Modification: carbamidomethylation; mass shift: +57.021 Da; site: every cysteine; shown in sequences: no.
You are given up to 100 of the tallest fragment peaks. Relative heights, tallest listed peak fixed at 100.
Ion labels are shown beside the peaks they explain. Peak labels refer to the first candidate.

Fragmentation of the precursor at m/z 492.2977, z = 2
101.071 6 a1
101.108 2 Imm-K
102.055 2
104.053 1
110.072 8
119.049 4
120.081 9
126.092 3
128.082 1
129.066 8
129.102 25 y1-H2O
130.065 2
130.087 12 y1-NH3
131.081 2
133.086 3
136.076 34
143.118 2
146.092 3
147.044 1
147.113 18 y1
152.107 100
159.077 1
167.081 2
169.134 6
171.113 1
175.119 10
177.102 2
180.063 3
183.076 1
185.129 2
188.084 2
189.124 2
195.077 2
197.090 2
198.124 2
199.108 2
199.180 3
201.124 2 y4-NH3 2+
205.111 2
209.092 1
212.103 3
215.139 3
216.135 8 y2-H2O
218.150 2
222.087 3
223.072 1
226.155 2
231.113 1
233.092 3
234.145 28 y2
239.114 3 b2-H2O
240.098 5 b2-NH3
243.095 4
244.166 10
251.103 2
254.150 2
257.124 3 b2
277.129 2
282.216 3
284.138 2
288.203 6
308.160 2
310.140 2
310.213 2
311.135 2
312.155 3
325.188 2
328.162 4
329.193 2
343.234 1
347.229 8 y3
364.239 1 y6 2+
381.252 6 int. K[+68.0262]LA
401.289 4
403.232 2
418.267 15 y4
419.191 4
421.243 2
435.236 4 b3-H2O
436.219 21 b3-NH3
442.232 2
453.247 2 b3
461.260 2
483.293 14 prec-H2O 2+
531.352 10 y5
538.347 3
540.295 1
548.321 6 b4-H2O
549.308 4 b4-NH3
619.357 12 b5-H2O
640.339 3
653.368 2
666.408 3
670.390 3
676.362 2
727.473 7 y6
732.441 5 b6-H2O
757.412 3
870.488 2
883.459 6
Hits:
1. QQK[+68.0262]LALSK 99%
Modified residues: crotonylation on K3; Calculated mass: 982.5811 Da; Mass error: -0.3 ppm; Matched intensity: 39%; Organism: Escherichia coli; Observed mass: 982.581 Da; Order not fixed by the main ion series: none

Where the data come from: The sample under study is from Escherichia coli. The enzyme used for digestion was trypsin. MS instrument: Q Exactive | fragmentation: HCD.